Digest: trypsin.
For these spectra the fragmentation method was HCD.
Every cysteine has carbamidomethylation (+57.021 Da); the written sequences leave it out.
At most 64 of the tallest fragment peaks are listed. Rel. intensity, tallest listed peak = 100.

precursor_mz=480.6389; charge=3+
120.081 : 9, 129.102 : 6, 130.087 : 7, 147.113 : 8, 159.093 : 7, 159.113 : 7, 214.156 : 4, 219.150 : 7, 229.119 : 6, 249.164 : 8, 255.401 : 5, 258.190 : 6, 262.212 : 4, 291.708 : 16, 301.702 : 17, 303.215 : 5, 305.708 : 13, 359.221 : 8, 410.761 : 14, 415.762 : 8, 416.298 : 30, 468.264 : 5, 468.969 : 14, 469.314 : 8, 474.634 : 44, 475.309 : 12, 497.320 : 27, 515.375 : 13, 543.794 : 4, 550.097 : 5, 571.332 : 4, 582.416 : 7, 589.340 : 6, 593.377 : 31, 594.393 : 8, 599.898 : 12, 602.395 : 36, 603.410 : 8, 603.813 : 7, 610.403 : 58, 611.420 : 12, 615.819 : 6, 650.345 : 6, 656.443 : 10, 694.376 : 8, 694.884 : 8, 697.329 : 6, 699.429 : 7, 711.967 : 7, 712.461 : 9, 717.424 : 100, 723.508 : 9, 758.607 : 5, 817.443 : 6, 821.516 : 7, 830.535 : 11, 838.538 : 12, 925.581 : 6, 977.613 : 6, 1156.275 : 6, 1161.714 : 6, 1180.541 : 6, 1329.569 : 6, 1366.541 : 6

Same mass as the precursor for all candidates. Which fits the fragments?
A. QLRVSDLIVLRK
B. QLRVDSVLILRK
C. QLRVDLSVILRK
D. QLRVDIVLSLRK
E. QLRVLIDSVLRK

E - QLRVLIDSVLRK.

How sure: 99%
Ions assigned: y1-H2O = 129.102; y1-NH3 = 130.087; y1 = 147.113; a2 = 214.156; internal ID = 229.119; b4++ = 249.164; y4++ = 258.190; y5++ = 301.702; y2 = 303.215; b5++ = 305.708; y6++ = 359.221; b7-H2O++ = 410.761; y7++ = 415.762; y3 = 416.298; precursor-H2O+++ = 474.634; b4 = 497.320; y4 = 515.375; b5-NH3 = 593.377; y5 = 602.395; b5 = 610.403; y6 = 717.424; y8-H2O = 925.581